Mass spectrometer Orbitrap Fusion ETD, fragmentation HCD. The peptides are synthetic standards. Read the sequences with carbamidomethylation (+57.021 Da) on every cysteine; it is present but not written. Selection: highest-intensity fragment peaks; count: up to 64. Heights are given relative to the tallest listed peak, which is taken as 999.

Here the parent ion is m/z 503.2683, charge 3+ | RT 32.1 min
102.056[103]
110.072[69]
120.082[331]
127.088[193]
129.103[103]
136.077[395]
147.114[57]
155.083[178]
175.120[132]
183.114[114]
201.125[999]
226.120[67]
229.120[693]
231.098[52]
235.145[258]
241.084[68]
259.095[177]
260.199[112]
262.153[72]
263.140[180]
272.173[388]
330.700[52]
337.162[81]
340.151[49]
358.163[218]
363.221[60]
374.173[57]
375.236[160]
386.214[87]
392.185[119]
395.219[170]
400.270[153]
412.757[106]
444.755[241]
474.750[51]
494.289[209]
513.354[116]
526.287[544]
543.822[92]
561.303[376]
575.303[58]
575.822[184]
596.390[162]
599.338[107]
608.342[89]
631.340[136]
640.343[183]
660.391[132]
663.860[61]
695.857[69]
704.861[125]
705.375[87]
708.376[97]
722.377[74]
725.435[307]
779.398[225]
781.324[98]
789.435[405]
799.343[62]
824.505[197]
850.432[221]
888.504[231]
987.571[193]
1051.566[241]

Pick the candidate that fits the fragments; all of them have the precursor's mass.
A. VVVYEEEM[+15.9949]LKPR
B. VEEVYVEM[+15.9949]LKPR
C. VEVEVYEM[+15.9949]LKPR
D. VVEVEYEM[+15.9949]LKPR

Answer: B (VEEVYVEM[+15.9949]LKPR).

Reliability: secure, 99%
Interpreted peaks: 175.120 is y1 +R | 272.173 is y2 +P | 400.270 is y3 +K | 513.354 is y4 +L | 660.391 is y5 +M[+15.9949] | 330.700 is y5++ | 789.435 is y6 +E | 395.219 is y6++ | 888.504 is y7 +V | 444.755 is y7++ | 1051.566 is y8 +Y | 526.287 is y8++ | 575.822 is y9++ +V | 640.343 is y10++ +E | 704.861 is y11++ +E | 229.120 is b2 +VE | 358.163 is b3 +E | 596.390 is y5-CH4SO | 725.435 is y6-CH4SO | 363.221 is y6-CH4SO++ | 386.214 is y6-H2O++ | 824.505 is y7-CH4SO | 412.757 is y7-CH4SO++ | 987.571 is y8-CH4SO | 494.289 is y8-CH4SO++ | 543.822 is y9-CH4SO++ | 608.342 is y10-CH4SO++ | 631.340 is y10-H2O++ | 695.857 is y11-H2O++ | 340.151 is b3-H2O | 201.125 is a2 | 231.098 is EE-CO internal | 235.145 is VY-CO internal | 241.084 is EE-H2O internal | 259.095 is EE internal | 263.140 is VY internal | 374.173 is EVY-H2O internal | 392.185 is EVY internal | 102.056 is E immonium | 136.077 is Y immonium